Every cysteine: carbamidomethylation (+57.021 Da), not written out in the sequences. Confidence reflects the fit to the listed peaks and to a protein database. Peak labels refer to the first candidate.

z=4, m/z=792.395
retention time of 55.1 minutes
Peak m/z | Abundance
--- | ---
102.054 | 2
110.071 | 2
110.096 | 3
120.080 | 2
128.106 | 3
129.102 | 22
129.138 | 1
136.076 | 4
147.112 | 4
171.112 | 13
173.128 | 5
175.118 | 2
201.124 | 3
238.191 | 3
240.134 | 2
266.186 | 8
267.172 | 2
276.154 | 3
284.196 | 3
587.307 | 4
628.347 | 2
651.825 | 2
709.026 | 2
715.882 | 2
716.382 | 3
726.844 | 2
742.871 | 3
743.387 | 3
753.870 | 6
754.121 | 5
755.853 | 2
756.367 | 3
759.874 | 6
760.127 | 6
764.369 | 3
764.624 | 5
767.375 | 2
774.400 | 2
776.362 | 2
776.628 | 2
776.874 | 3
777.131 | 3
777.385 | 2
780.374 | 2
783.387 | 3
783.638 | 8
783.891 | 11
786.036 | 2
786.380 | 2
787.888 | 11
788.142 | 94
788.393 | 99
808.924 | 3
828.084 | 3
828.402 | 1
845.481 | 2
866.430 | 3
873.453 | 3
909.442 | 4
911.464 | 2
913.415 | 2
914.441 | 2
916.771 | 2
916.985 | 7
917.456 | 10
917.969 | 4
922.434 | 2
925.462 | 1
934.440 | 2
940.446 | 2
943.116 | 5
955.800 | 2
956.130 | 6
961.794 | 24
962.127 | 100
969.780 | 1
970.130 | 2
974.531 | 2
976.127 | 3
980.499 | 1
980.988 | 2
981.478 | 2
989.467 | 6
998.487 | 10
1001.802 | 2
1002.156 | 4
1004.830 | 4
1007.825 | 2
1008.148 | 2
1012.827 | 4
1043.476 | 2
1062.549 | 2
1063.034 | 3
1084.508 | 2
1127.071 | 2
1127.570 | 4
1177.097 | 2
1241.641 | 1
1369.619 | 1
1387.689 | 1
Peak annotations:
imm E	102.05
a1	128.11
y1-H2O	129.10
imm Y	136.08
y1	147.11
b3^2+	171.11
b2-H2O	266.19
b2-NH3	267.17
y2	276.15
b2	284.20
y10^2+	587.31
y11^2+	651.83
y12^2+	715.88
y12^2+ isotope	716.38
precursor-H2O^4+	787.89
precursor-NH3^4+	788.14
precursor-NH3^4+ isotope	788.39
y14^2+	808.92
y7	845.48
y15^2+	873.45
b8	914.44
y25^3+	961.79
y8	974.53
y17^2+	998.49
b9	1043.48
y18^2+	1062.55
y19^2+	1127.07
y19^2+ isotope	1127.57
Interpretation: (ac)-LKGTEDEVEKYSESVKEAQEKLEQAEK, probability 0.98
Mods: acetylation on the N-terminus | Chemical formula: C135H220N34O53 | Share of listed intensity explained: 52% | Protein: Tropomyosin beta chain (TPM2, P07951) | Species: Homo sapiens | Neutral mass: 3165.551 Da | Order not shown by the fragments: L1-K2, T4-V8, Y11-S12, S14-V15, A18-Q19, K21-A25

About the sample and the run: The specimen is from Homo sapiens. Proteolysis was carried out with trypsin. The data were collected using HCD fragmentation.